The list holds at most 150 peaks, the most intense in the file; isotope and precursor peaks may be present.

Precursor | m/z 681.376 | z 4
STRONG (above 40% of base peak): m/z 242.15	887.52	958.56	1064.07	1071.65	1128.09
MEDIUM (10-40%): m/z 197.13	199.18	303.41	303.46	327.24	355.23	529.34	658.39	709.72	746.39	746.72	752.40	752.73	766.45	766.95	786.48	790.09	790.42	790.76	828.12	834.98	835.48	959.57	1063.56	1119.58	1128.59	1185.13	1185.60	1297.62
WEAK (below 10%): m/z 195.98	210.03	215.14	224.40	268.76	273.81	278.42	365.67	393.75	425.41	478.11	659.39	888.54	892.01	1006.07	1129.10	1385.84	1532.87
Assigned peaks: 529.34: y4, 658.39: y5, 786.48: y6, 393.75: y6^2+, 887.52: y7, 958.56: y8, 1071.65: y9, 766.45: y13^2+, 834.98: y14^2+, 1006.07: y17^2+, 1063.56: y18^2+, 1128.09: y19^2+, 752.40: y19^3+, 790.09: y20^3+, 242.15: b3, 355.23: b4, 1119.58: y19-NH3^2+, 327.24: a4, 659.39: y5 M+1, 752.73: y19^3+ M+1, 766.95: y13^2+ M+1, 790.42: y20^3+ M+1, 790.76: y20^3+ M+2, 835.48: y14^2+ M+1, 888.54: y7 M+1, 1128.59: y19^2+ M+1, 1129.10: y19^2+ M+2
Rank 1: IGALLEDNDLHFEALLATKEQLLR
How sure: 0.99
Modified residues: none
Formula: C122H200N32O38
Calculated mass: 2721.4701 Da
Share of listed intensity explained: 67%
Source protein: Serine/arginine repetitive matrix protein 2 (Dvir\GJ13409, B4LBE3)
Organism: Drosophila virilis
Order not shown by the fragments: I1-A3, N8-L10, F12-L15, Q21-R24

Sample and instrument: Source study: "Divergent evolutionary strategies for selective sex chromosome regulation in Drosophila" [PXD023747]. Organism of origin: Drosophila virilis. Recorded for this sample: treatment: FLAG-only control pull-down; extract: anti-FLAG affinity purification, on-bead tryptic digest. For digestion, trypsin was used. The peptide ions were fragmented by HCD; the mass spectrometer was Q Exactive HF.